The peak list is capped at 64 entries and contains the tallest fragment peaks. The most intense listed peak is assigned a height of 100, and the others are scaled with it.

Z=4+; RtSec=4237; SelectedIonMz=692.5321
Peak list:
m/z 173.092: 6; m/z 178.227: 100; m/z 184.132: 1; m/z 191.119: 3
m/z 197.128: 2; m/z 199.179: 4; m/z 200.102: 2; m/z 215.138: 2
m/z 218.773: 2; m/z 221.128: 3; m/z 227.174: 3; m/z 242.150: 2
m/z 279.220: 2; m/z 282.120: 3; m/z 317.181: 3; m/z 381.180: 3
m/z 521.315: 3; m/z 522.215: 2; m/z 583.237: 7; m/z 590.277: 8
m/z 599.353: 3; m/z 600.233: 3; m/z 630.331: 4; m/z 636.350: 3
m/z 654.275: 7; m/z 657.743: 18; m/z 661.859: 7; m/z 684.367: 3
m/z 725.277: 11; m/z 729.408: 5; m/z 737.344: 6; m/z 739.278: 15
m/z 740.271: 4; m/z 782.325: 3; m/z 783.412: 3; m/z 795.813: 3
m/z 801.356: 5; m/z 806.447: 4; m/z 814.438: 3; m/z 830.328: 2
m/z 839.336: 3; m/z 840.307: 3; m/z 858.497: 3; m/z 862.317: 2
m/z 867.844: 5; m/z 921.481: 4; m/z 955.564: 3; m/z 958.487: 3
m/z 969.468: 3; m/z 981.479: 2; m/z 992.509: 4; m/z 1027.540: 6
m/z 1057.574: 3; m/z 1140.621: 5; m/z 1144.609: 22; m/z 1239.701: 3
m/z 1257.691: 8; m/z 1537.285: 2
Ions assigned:
y3	381.180
y5	583.237
y6	654.275
y7	801.356
b7	862.317
b10++	600.233
b11++	657.743
b12++	739.278
b13++	795.813
b14++	839.336
b15++	867.844
y3-CH4SO	317.181
y6-CH4SO	590.277
y7-CH4SO	737.344
b14-H2O++	830.328
Ranked matches:
#1 SC(cam)SHEFNAHEDYISGMTFASDSM(ox)K (highly likely)
Calculated mass: 2766.0996 Da | Precursor error: -0.1 ppm | Share of listed intensity explained: 25% | Bond coverage: 11 of 23 | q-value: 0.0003 | Neutral mass: 2766.099 Da | Order not shown by the fragments: S1-N7, A8-E10, M16-T17, S20-D21, S22-K24

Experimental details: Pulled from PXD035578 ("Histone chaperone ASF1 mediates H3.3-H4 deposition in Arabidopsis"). Biological source: Arabidopsis thaliana. Digestion of the proteins employed trypsin. Fragmented using HCD.